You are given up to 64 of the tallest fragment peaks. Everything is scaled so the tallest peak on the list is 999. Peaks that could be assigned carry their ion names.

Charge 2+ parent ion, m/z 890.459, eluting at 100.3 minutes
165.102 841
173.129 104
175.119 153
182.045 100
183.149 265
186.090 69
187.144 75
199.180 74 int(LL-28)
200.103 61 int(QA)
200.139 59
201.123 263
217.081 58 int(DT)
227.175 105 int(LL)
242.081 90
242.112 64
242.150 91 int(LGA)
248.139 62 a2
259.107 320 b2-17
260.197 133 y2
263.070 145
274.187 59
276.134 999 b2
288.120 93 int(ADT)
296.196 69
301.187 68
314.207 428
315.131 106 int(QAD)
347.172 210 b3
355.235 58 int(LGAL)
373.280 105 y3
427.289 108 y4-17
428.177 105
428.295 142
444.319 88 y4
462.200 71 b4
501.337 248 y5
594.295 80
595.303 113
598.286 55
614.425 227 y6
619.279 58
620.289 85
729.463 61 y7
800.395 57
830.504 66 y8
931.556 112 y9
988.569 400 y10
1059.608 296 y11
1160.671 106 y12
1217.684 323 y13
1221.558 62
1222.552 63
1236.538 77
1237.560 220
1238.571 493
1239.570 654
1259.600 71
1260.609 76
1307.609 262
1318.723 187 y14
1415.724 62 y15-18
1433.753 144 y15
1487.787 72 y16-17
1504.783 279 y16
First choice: FQADTGTAGTTN[Deamidated]LGALLK
Probability correct: 99%
Modified residues: deamidation on N12
Calculated mass: 1778.9050 Da
Bond coverage: 15 of 17
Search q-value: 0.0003

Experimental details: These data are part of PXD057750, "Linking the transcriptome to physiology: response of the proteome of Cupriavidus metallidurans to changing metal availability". The sample comes from Cupriavidus metallidurans CH34. Sample conditions: medium: Tris-buffered mineral salt medium with sodium gluconate. Cleavage enzyme: trypsin. How were the spectra acquired? On Orbitrap Exploris 480, using HCD.